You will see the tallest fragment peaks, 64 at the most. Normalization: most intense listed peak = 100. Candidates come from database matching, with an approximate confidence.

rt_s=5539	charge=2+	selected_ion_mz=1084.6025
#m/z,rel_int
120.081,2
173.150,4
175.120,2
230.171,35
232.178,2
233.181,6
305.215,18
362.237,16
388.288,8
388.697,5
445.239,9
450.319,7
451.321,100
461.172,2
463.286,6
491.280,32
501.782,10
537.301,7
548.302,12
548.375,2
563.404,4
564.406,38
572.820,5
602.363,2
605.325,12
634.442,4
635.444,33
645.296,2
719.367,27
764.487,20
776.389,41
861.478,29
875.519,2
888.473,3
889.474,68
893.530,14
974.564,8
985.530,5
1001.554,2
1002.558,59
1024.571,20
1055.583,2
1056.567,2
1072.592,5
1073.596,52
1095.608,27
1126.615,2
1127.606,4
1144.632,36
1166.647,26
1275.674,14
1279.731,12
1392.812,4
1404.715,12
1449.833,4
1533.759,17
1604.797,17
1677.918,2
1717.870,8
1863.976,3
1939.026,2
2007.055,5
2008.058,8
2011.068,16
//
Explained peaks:
- 451.321: y1+ +K[TMTpro]
- 564.406: y2+ +I
- 635.444: y3+ +A
- 764.487: y4+ +E
- 893.530: y5+ +E
- 1024.571: y6+ +M
- 1095.608: y7+ +A
- 1166.647: y8+ +A
- 1279.731: y9+ +L
- 1392.812: y10+ +L
- 1449.833: y11+ +G
- 1677.918: y14+ +GGN
- 362.237: b1+ +[TMTpro]-G
- 491.280: b2+ +E
- 548.302: b3+ +G
- 605.325: b4+ +G
- 719.367: b5+ +N
- 776.389: b6+ +G
- 889.474: b7+ +L
- 1002.558: b8+ +L
- 1073.596: b9+ +A
- 1144.632: b10+ +A
- 1275.674: b11+ +M
- 1404.715: b12+ +E
- 1533.759: b13+ +E
- 1604.797: b14+ +A
- 1717.870: b15+ +I
- 875.519: y5-H2O+
- 985.530: b8-NH3+
- 1055.583: b9-H2O+
- 1056.567: b9-NH3+
- 1126.615: b10-H2O+
- 1127.606: b10-NH3+
- 463.286: a2+
- 861.478: a7+
- 974.564: a8+
- 461.172: int AMEE
- 305.215: tag ion
Sequence: [TMTpro]-GEGGNGLLAAMEEAIK[TMTpro], probability 0.99
Chemical formula: C81[13C]14H160N20[15N]4O30S
Theoretical neutral mass: 2167.1804 Da
Mass error: +4.6 ppm
Matched intensity: 83%
Order not fixed by the main ion series: none

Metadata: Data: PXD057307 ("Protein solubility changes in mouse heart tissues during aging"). Organism: Mus musculus. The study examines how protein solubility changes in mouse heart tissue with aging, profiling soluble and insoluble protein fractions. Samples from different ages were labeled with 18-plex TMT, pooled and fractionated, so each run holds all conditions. Conditions of this sample: material: heart tissue; fraction: 40. The sample was digested using trypsin. Run on Q Exactive HF, fragmented with HCD.